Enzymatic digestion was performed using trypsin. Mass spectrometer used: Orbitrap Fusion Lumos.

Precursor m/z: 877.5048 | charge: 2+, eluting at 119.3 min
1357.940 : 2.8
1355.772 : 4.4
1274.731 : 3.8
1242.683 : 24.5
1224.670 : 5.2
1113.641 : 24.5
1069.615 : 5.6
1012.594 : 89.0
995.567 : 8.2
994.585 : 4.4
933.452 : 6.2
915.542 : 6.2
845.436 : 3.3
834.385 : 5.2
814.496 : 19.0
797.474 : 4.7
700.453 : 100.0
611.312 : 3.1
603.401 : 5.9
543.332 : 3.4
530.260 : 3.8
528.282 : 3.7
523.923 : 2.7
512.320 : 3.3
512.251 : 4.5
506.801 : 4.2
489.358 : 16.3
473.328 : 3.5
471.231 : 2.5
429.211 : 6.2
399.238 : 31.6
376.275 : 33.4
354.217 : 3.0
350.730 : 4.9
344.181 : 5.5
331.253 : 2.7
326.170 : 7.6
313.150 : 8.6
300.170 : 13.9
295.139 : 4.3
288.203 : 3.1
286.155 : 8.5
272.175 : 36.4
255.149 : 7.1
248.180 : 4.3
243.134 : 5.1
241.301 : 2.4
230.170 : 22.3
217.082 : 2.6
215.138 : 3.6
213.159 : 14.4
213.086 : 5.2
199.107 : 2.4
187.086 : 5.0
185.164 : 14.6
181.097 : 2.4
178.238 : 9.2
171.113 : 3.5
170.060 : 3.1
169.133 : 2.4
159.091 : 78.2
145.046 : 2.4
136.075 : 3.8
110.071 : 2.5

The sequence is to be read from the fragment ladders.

The uncharged mass of the precursor at m/z 877.5048 (2+) is 1752.995 Da.

We read the y series from the C-terminus, starting from water plus a proton (19.018):
y1 376.275: +357.257 = K(+229.16)
y2 489.358: +113.083 = L/I
y3 603.401: +114.043 = N
y4 700.453: +97.052 = P
y5 814.496: +114.043 = N
y6 915.542: +101.046 = T
y7 1012.594: +97.052 = P
y8 1113.641: +101.047 = T
y9 1242.683: +129.042 = E
y10 1355.772: +113.089 = L/I
Taking the last y ion from MH+ leaves 398.23 = a gap, not read here

Stepping through the b ions from the N-terminus, beginning from a proton (1.007):
b2 213.159: +212.152 = possibly L/I + V
b3 399.238: +186.079 = W
b4 512.320: +113.082 = L/I

What the steps support is [212.152]WLETPTNPNLK[+229.1629]; they leave the rest open. L stands for leucine or isoleucine, which have the same mass.

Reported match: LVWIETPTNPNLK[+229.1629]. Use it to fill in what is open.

212.152 = LV (calculated 212.152)
The peptide's calculated mass is 1752.998 Da.

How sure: high
Annotation:
376.275  y1
489.358  y2
603.401  y3
700.453  y4
814.496  y5
915.542  y6
1012.594  y7
506.801  y7 2+
1113.641  y8
1242.683  y9
1355.772  y10
213.159  b2
399.238  b3
512.320  b4
797.474  y5-NH3
994.585  y7-H2O
995.567  y7-NH3
1224.670  y9-H2O
185.164  a2
171.113  int. TP-CO
181.097  int. TP-H2O
199.107  int. TP
215.138  int. IE-CO
243.134  int. IE
272.175  int. WI-CO
286.155  int. VW
295.139  int. PTN-H2O
300.170  int. WI
313.150  int. PTN
326.170  int. IET-H2O
344.181  int. IET
429.211  int. WIE
528.282  int. VWIE
530.260  int. WIET
159.091  imm W
230.170  intact tag